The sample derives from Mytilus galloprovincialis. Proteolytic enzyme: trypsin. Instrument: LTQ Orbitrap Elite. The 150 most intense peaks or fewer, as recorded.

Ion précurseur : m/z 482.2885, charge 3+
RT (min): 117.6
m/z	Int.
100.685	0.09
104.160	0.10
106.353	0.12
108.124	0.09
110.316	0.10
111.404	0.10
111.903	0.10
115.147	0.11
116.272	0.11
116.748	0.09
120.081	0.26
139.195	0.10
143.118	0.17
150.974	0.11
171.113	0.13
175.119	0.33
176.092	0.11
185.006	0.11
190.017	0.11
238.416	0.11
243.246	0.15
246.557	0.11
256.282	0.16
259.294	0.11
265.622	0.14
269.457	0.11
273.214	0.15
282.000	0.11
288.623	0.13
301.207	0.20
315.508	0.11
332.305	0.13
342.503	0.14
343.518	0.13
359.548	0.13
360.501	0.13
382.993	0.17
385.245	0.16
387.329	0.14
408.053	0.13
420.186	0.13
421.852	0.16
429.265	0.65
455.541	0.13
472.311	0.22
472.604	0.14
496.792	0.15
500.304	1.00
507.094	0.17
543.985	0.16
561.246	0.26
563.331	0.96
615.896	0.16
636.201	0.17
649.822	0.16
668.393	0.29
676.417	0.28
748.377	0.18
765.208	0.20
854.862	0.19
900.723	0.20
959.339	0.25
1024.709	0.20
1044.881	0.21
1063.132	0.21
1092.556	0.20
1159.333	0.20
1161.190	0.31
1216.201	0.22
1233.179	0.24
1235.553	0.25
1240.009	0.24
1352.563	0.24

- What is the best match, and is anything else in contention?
  [TMT6plex]-AQAPATIGLAFR, almost certain

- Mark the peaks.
  120.081 immonium F, 175.119 y1, 273.214 a1, 301.207 b1, 385.245 int(TIGL), 429.265 b2, 472.311 a3, 500.304 b3, 563.331 y5, 668.393 b5, 676.417 y6